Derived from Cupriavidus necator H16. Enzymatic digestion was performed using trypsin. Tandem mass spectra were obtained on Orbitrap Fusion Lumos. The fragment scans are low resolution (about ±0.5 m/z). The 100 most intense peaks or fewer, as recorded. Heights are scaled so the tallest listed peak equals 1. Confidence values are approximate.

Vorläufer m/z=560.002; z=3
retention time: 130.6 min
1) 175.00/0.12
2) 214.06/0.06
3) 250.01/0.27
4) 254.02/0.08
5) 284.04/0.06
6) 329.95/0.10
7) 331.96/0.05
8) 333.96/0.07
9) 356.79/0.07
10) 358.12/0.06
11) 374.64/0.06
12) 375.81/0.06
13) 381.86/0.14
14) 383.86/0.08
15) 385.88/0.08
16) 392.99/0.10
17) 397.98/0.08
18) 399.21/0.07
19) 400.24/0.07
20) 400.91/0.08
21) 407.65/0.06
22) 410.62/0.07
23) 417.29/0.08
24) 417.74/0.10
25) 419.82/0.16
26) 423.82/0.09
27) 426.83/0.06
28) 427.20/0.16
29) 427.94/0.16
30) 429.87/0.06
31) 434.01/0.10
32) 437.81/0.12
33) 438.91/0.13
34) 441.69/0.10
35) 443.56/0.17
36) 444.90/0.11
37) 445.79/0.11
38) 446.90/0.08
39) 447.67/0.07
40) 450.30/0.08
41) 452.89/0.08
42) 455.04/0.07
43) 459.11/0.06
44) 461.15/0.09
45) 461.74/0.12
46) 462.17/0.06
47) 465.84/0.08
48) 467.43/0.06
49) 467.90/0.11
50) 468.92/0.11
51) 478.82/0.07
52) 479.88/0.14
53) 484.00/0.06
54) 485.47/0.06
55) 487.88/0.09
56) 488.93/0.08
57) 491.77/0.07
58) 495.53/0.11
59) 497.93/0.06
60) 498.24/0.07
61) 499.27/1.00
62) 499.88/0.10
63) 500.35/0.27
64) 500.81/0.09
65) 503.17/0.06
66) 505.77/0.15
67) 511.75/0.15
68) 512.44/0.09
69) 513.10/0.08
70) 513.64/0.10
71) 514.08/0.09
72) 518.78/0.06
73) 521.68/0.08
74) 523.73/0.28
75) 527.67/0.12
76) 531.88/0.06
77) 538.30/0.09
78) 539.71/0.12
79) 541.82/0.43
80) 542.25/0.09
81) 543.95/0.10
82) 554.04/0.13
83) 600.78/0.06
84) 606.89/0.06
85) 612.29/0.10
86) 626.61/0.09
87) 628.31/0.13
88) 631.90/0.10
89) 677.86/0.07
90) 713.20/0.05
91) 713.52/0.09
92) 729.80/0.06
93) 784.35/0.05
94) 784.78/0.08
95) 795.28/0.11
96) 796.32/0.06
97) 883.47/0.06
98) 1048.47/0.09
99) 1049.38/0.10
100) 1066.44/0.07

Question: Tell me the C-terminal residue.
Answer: R, that is, arginine.

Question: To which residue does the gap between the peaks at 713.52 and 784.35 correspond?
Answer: The observed gap, 70.83, agrees with the residue mass of alanine (A), 71.04.

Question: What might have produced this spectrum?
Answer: (pyro)-QDVLDKIVATIPVKR
Reliability: 0.99

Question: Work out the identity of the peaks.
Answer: y1 at 175.00 | y7++ at 392.99 | b7++ at 397.98 | y4 at 499.27 | y5 at 612.29 | y6 at 713.52 | y7 at 784.35 | b7 at 795.28 | b7 13C at 796.32 | y8 at 883.47 | b10 at 1066.44

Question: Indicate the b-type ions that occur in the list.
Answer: b7 and b10.

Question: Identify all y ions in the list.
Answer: y1, y4, y5, y6, y7 and y8.

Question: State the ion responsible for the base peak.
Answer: It is y4 at m/z 499.27: the last 4 residues (PVKR), charge 1+.